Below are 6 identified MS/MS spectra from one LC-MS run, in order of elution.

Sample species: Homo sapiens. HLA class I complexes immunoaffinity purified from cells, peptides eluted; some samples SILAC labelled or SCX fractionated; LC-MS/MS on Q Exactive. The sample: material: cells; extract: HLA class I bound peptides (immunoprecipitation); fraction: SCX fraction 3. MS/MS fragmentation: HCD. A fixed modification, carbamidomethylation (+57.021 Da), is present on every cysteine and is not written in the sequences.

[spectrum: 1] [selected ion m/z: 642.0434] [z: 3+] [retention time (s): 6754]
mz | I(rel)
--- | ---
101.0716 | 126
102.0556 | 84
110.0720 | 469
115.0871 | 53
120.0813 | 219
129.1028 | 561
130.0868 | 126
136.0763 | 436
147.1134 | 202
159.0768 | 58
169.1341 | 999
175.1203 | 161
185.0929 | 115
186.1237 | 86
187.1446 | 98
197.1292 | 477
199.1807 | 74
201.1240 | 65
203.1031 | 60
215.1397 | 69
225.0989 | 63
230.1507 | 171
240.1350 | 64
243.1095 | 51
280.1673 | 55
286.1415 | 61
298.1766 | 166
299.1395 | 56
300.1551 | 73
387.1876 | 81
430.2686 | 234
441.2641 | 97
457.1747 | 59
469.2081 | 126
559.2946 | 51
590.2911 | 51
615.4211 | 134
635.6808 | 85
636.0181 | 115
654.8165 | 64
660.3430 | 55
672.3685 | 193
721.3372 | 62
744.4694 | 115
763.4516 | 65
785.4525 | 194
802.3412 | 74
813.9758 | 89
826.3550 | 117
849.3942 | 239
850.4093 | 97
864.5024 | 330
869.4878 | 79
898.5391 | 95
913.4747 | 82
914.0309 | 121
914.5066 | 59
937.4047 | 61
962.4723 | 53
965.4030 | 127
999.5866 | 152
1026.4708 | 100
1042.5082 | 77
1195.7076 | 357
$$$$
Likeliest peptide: PVTTTTKPVTIINQPSVK
Assignment confidence: very strong, 99%
Other contenders: -
Chemical formula: C86H150N22O27
Bonds covered: 11 of 17
Fragment assignments: {"imm Q": 101.07, "y1-H2O+": 129.10, "y1-NH3+": 130.09, "y1+": 147.11, "a2+": 169.13, "int PS": 185.09, "int TI-CO": 187.14, "b2+": 197.13, "int VT": 201.12, "int TT": 203.10, "int TI": 215.14, "int TK": 230.15, "int NQ": 243.11, "b3-H2O+": 280.17, "b3+": 298.18, "y4+": 430.27, "y8-NH3++": 441.26, "y6+": 672.37, "y14++": 763.45, "y7+": 785.45, "y15++": 813.98, "y16++": 864.50, "y8+": 898.54, "y17++": 914.03, "y9+": 999.59, "y11+": 1195.71}

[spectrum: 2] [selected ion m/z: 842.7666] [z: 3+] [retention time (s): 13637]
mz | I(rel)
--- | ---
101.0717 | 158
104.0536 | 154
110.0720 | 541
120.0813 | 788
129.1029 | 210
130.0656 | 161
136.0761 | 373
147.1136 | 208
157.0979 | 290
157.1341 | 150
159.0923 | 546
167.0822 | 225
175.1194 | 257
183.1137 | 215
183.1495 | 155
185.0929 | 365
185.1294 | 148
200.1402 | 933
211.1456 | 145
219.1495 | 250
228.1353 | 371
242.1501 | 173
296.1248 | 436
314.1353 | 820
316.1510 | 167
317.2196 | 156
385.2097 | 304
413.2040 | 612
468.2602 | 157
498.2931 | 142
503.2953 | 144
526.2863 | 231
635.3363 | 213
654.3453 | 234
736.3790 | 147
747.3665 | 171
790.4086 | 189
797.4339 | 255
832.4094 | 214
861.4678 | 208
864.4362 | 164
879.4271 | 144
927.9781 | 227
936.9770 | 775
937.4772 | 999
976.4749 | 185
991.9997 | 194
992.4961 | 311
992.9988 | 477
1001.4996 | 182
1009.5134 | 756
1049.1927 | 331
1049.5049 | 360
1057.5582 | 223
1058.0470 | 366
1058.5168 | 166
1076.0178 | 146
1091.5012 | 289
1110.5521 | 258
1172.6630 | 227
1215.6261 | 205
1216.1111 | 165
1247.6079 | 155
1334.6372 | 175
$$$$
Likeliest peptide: PSQ(deam)VLQPLWAASHTPDFFGSALR
Assignment confidence: very strong, 98%
Other contenders: -
Chemical formula: C117H172N30O33
Bonds covered: 12 of 22
Fragment assignments: {"imm Q": 101.07, "imm H": 110.07, "imm F": 120.08, "a2+": 157.10, "int AL-CO": 157.13, "imm W": 159.09, "b2-H2O+": 167.08, "y1+": 175.12, "int PL-CO": 183.15, "b2+": 185.09, "int AL": 185.13, "int PL": 211.15, "int LQ": 242.15, "b3-H2O+": 296.12, "b3+": 314.14, "int SQ(deam)V": 316.15, "a4+": 385.21, "b4+": 413.20, "int PLWA": 468.26, "a5+": 498.29, "y5+": 503.30, "b5+": 526.29, "b6+": 654.35, "y7+": 797.43, "y17-H2O++": 927.98, "y17++": 936.98, "y17++ iso1": 937.48, "y18-H2O++": 992.00, "y9-NH3+": 992.50, "y9+": 1009.51, "y19++": 1057.56, "b20-NH3++": 1076.02, "y10+": 1110.55, "y11+": 1247.61, "y12+": 1334.64}

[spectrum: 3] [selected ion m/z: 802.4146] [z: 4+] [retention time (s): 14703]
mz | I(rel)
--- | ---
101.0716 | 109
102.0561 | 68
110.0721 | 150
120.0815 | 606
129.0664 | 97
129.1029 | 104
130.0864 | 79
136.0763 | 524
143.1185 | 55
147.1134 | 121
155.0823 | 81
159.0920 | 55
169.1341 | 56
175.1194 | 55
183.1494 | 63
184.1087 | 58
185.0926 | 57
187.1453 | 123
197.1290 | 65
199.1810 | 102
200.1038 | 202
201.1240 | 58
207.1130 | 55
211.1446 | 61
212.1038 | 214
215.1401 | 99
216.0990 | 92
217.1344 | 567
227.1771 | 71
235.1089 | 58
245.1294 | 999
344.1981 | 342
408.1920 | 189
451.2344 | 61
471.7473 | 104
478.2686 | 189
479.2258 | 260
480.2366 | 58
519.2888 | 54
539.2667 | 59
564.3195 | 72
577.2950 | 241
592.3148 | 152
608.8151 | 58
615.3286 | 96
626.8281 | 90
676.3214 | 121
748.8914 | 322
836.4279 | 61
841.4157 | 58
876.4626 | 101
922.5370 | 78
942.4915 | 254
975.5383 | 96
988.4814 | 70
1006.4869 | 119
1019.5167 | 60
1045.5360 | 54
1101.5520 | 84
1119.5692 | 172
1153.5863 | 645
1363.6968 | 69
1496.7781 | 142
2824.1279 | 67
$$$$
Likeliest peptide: GAALSQTTEFLPFYALPFVPNPMVHPSFK
Assignment confidence: strong, 90%
Other contenders: -
Chemical formula: C154H224N34O39S
Bonds covered: 12 of 28
Fragment assignments: {"a2+": 101.07, "imm E": 102.06, "imm H": 110.07, "imm F": 120.08, "b2+": 129.07, "y1-H2O+": 129.10, "y1-NH3+": 130.09, "imm Y": 136.08, "y1+": 147.11, "int VP-CO": 169.13, "int LP-CO": 183.15, "int PN-CO": 184.11, "int PS": 185.09, "int VP": 197.13, "b3+": 200.10, "int LS": 201.12, "int YA-CO": 207.11, "int LP": 211.14, "int PN": 212.10, "int SQ": 216.10, "int PF-CO": 217.13, "int YA": 235.11, "int PF": 245.13, "int PFV": 344.20, "int PFY": 408.19, "y8++": 471.75, "y4+": 478.27, "int PNPMV": 539.27, "y10++": 577.30, "int PFYAL": 592.31, "y5+": 615.33, "y11++": 626.83, "int PNPMVH": 676.32, "y13++": 748.89, "b9-H2O+": 841.42, "y8+": 942.49, "b10-H2O+": 988.48, "b10+": 1006.49, "b11-H2O+": 1101.55, "b11+": 1119.57, "y10+": 1153.59, "b13+": 1363.70, "y13+": 1496.78}

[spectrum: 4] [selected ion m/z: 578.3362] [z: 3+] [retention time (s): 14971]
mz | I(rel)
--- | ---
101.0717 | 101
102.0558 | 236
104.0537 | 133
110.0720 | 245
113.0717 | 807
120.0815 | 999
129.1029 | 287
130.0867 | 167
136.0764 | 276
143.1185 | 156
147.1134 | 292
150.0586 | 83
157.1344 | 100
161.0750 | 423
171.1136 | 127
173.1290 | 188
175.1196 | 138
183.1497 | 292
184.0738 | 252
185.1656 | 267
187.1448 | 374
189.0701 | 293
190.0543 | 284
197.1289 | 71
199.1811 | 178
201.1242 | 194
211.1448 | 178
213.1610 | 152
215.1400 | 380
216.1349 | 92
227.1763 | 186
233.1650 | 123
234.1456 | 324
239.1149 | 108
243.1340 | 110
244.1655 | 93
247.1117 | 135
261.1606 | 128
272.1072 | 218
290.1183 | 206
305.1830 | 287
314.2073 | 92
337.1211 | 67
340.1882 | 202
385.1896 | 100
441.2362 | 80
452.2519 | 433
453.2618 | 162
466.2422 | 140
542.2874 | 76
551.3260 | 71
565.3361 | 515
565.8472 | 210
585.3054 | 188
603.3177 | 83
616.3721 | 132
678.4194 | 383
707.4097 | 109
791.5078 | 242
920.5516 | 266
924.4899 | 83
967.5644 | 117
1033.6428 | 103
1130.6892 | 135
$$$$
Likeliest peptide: GMTLVTPLQ(deam)LLLFASK
Assignment confidence: very strong, 99%
Other contenders: -
Chemical formula: C81H137N17O22S
Bonds covered: 13 of 15
Fragment assignments: {"imm M": 104.05, "imm F": 120.08, "y1-H2O+": 129.10, "y1-NH3+": 130.09, "y1+": 147.11, "a2+": 161.08, "int VT-CO": 173.13, "int PL-CO": 183.15, "int LV-CO": 185.17, "int TL-CO": 187.14, "b2+": 189.07, "int TL-H2O": 197.13, "int LL-CO": 199.18, "int VT": 201.12, "int PL": 211.14, "int LV": 213.16, "int TL": 215.14, "y2-H2O+": 216.13, "int LL": 227.18, "int LF-CO": 233.17, "y2+": 234.15, "int LQ(deam)": 243.13, "int LF": 261.16, "b3-H2O+": 272.11, "b3+": 290.12, "y3+": 305.18, "int TLV": 314.21, "int PLQ(deam)": 340.19, "b4-H2O+": 385.19, "int TPLQ(deam)": 441.24, "y4+": 452.25, "y5+": 565.34, "y10++": 565.85, "b6-H2O+": 585.31, "b6+": 603.32, "y11++": 616.37, "y6+": 678.42, "y7+": 791.51, "y8+": 920.55, "b9-H2O+": 924.49, "y9+": 1033.64, "y10+": 1130.69}

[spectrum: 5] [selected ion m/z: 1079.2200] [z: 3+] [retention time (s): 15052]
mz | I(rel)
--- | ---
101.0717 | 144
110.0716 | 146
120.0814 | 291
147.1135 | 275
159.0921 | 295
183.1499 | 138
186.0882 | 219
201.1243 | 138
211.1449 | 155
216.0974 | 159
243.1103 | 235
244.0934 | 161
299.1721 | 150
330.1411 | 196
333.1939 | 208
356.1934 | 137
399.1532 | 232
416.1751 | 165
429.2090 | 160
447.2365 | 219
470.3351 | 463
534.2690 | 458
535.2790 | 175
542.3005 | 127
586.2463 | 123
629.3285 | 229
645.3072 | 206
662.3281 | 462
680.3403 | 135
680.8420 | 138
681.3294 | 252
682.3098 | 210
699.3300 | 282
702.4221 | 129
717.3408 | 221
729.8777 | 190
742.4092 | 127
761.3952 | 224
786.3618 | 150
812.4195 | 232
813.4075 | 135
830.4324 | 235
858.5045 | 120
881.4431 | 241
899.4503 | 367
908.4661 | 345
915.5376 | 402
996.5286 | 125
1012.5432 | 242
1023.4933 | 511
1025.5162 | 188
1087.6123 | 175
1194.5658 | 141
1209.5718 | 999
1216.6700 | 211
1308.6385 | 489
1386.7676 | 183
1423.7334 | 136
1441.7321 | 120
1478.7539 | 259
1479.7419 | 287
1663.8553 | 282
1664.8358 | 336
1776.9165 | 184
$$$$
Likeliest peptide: QDATSTIISITNNVIGQGLVWDFVQSNWK selected as M+1
Assignment confidence: strong, 90%
Other contenders: -
Chemical formula: C145H224N38O46
Bonds covered: 16 of 28
Fragment assignments: {"a1+": 101.07, "imm F": 120.08, "y1+": 147.11, "imm W": 159.09, "int GQ": 186.09, "int IS": 201.12, "a2+": 216.10, "int GQG": 243.11, "b2+": 244.09, "int IGQ": 299.17, "int TNN": 330.14, "y2+": 333.19, "int IGQG": 356.19, "b4-NH3+": 399.15, "b4+": 416.18, "int TNNV": 429.21, "y3+": 447.24, "y4+": 534.27, "b6-H2O+": 586.25, "y5-NH3+": 645.31, "y5+": 662.33, "b7-H2O+": 699.33, "b7+": 717.34, "y6+": 761.40, "b8-H2O+": 812.42, "b8-NH3+": 813.41, "b8+": 830.43, "b9-H2O+": 899.45, "y7+": 908.47, "b10-H2O+": 1012.54, "y8+": 1023.49, "y9+": 1209.57, "y10+": 1308.64, "b14-NH3+": 1441.73, "y12+": 1478.75, "y15+": 1776.92}

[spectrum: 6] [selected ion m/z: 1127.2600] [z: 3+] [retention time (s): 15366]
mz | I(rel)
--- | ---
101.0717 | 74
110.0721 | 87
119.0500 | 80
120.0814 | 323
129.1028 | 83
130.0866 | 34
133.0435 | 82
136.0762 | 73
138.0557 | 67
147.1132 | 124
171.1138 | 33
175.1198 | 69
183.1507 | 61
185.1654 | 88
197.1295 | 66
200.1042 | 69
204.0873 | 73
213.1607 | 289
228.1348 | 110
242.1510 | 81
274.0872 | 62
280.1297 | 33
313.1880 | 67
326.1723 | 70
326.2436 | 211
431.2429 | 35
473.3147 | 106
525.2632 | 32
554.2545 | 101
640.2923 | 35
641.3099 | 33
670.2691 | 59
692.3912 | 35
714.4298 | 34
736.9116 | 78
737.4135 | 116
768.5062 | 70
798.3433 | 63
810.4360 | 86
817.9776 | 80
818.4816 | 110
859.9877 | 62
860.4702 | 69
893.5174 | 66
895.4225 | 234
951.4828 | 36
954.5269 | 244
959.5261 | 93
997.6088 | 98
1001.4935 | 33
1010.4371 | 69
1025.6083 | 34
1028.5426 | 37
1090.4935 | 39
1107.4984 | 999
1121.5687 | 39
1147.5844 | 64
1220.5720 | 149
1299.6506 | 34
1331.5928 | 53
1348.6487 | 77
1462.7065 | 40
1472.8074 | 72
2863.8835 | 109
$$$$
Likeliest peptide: VLIFPVVQQFTEAFVQALQIPDGPTSDSGFK selected as M+1
Assignment confidence: strong, 90%
Other contenders: -
Chemical formula: C158H240N36O46
Bonds covered: 12 of 30
Fragment assignments: {"imm Q": 101.07, "imm F": 120.08, "y1-H2O+": 129.10, "y1-NH3+": 130.09, "y1+": 147.11, "a2+": 185.17, "int PV": 197.13, "int QA": 200.10, "b2+": 213.16, "int VQ": 228.13, "int LQ": 242.15, "int QAL": 313.19, "int IPD": 326.17, "b3+": 326.24, "b4+": 473.31, "y11++": 554.25, "y6+": 640.29, "b7+": 768.51, "y9+": 895.42, "y10+": 1010.44, "y11+": 1107.50, "y12+": 1220.57, "y13-NH3+": 1331.59, "y13+": 1348.65, "b13+": 1472.81}